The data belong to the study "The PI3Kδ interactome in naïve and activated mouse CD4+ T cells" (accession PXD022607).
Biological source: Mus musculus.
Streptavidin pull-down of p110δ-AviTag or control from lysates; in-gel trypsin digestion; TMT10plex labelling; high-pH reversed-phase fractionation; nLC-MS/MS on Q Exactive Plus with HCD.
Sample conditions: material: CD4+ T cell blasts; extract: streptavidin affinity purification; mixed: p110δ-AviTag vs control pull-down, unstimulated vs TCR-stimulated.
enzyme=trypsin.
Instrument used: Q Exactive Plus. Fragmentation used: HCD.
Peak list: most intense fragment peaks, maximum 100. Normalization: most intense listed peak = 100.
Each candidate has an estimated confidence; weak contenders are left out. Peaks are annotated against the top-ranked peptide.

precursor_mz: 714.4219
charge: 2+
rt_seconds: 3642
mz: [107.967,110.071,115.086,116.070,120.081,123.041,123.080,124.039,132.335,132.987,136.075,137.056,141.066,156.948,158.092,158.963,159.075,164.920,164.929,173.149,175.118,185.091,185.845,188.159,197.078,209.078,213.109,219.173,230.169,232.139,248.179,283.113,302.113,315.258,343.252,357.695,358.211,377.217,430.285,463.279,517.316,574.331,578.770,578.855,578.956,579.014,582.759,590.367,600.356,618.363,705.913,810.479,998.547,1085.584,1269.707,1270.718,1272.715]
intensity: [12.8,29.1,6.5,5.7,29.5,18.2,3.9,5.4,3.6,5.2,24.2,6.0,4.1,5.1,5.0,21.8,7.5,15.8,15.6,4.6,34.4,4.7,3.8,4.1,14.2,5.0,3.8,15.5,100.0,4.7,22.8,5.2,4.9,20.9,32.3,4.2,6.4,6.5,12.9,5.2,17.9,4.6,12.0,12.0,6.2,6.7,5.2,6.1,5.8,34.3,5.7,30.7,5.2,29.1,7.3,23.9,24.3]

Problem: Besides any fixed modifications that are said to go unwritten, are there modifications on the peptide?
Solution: Affirmative: a TMT 6/10/11-plex tag on the N-terminus.

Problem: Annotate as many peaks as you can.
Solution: 175.118 y1, 232.139 y2, 810.479 y8, 998.547 y10, 1085.584 y11, 343.252 b1, 430.285 b2, 517.316 b3, 618.363 b4, 158.092 y1-17, 600.356 b4-18, 315.258 a1, 590.367 a4, 705.913 p-17^2, 230.169 intact tag

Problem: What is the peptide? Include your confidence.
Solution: [+229.1629]-LSSTPPLSALGR (99%)

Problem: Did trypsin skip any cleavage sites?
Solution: None were missed.

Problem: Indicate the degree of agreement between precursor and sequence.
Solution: Calculation gives m/z 714.4246, hence an error of -3.8 ppm.